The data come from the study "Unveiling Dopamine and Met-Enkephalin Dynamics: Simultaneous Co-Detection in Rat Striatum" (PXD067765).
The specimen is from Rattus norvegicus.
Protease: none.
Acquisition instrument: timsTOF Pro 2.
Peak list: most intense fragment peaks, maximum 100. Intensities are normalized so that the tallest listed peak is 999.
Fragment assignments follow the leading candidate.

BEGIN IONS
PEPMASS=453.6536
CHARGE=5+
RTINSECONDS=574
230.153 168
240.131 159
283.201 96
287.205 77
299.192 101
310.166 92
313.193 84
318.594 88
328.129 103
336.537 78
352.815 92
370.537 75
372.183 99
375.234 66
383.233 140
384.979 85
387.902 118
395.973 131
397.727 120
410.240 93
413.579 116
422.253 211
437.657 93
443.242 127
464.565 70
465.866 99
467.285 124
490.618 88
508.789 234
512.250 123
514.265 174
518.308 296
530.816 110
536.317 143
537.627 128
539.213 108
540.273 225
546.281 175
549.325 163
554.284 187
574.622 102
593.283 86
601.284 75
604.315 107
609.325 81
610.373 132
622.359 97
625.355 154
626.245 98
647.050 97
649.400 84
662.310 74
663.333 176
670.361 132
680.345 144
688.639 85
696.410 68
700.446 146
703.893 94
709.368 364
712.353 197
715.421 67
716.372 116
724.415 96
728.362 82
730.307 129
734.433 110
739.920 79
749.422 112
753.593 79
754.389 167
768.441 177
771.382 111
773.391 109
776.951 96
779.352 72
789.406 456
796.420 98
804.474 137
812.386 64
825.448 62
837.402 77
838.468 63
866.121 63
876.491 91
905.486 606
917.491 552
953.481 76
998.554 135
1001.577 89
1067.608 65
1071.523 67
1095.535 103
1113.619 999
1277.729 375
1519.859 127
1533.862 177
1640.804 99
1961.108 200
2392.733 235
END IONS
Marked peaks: y5 = 546.281, y7 +KD = 789.406, y8 +K = 917.491, y9^2+ +V = 508.789, y10 +P = 1113.619, y14^2+ = 776.951, y14^3+ = 518.308, y16^2+ +KA = 876.491, b8 = 712.353, y7-H2O = 771.382, y9-H2O = 998.554, y14-NH3^2+ = 768.441, b10-NH3 = 905.486, int. PAA = 240.131, int. ADGK = 372.183, int. PAADGK = 540.273
Best match: TPAADGKAPLTKPVKKDAQAEK
Estimated probability: 90%
Other possibilities: none found
Theoretical neutral mass: 2263.2536 Da
Mass error: -9.7 ppm
Matched intensity: 32%
Protein: Cell cycle exit and neuronal differentiation protein 1 (Cend1, Q5FVI4)
Organism: Rattus norvegicus
Precursor neutral mass: 2263.232 Da